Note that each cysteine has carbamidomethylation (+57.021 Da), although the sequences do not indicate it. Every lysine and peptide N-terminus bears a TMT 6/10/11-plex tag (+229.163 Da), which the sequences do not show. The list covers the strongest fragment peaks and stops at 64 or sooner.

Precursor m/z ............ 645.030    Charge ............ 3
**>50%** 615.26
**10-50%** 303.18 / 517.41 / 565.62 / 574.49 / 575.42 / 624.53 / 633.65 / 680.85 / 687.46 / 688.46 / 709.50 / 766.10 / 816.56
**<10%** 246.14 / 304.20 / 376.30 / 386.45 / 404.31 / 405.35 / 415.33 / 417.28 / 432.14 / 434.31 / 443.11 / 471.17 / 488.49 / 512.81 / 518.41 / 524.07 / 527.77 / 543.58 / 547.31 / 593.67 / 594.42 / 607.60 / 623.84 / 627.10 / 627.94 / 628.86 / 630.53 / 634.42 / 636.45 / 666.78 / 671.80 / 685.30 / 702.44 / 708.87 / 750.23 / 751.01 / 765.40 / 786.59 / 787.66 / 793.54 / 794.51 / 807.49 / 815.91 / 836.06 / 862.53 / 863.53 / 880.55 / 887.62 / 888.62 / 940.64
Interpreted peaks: 303.18 = y_3; 404.31 = y_4; 405.35 = y_4 13C; 517.41 = y_5; 518.41 = y_5 13C; 524.07 = b_8 2+; 565.62 = b_9-H2O 2+; 574.49 = y_6 or b_9 2+; 615.26 = b_10-H2O 2+; 623.84 = b_10 2+; 680.85 = b_11 2+; 687.46 = y_7; 751.01 = y_15-H2O 2+; 887.62 = y_9
Proposed sequence: NATSVCIATVIGITGAR
Confidence in the match: 0.99
Next best: none close
Elemental formula: C79[13C]4H146N23[15N]O26S | Monoisotopic mass: 1932.0665 Da | Matched intensity: 53% | Cleavages seen: 6 of 16 | From protein: Sex comb on midleg-like protein 2 (SCML2, Q9UQR0) | Measured neutral mass: 1932.068 Da | Residues the ladder does not order: N1-A8, T9-V10, G15-R17

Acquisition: Sample origin: Homo sapiens. Recorded for this sample: run type: fraction series; strain: Jurkat; material: cells; health: T-cell acute lymphoblastic leukemia cell line; time: 4 hours; tmt channels: vehicle (DMSO) x3, ALV1 1 µM, ALV2 1 µM; fraction: 21. Cleaved with trypsin. Setup: Orbitrap Fusion Lumos, CID. Fragment m/z values are accurate only to about 0.5.